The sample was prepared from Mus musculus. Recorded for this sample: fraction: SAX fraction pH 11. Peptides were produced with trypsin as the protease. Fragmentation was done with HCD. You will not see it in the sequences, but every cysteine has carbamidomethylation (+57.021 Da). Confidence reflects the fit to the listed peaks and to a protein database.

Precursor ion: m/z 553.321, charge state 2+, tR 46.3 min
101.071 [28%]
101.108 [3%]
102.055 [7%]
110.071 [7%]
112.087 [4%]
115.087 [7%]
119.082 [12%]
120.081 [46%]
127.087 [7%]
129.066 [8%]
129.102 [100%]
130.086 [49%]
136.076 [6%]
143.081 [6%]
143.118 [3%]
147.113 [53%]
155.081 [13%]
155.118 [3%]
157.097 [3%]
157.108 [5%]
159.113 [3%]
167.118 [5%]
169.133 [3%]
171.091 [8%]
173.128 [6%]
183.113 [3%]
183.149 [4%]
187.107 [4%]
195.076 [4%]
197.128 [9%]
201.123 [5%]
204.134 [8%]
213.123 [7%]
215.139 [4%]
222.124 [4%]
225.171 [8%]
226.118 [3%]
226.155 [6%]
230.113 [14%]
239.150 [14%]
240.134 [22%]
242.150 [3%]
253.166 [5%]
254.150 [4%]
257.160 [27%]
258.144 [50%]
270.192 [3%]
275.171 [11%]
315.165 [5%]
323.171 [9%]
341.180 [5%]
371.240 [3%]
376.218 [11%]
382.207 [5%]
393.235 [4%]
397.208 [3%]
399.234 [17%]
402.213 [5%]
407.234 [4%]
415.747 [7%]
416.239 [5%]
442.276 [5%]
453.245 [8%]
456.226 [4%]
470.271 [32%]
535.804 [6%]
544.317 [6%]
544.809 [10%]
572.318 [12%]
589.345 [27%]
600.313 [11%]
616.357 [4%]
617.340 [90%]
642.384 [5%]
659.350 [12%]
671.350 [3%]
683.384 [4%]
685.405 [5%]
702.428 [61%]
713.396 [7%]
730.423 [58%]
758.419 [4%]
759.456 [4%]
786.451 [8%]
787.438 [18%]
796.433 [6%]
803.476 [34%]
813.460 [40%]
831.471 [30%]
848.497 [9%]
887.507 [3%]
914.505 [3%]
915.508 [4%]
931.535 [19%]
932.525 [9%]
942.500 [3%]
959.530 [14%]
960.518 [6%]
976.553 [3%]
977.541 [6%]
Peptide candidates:
1. RLEAFLTQK - 99%
Elemental formula: C50H84N14O14
Theoretical neutral mass: 1104.6291 Da
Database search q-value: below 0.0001
Measured neutral mass: 1104.627 Da
Order not fixed by the main ion series: R1-L2
Peak annotations:
101.071: immonium Q
101.108: immonium K
102.055: immonium E
112.087: immonium R-17
120.081: immonium F
129.102: y1-18
130.086: y1-17
147.113: y1
197.128: internal-LT-18
215.139: internal-LT
230.113: internal-TQ
253.166: b2-17
257.160: y2-18
258.144: y2-17
270.192: b2
275.171: y2
371.240: a3
376.218: y3
382.207: b3-17
399.234: b3
407.234: b7-18^2
416.239: b7^2
442.276: a4
453.245: b4-17
470.271: b4
544.317: parent-18^2
544.809: parent-17^2
589.345: a5
600.313: b5-17
617.340: b5
702.428: a6
713.396: b6-17
730.423: b6
803.476: a7
813.460: b7-18
831.471: b7
931.535: a8
942.500: b8-17
959.530: b8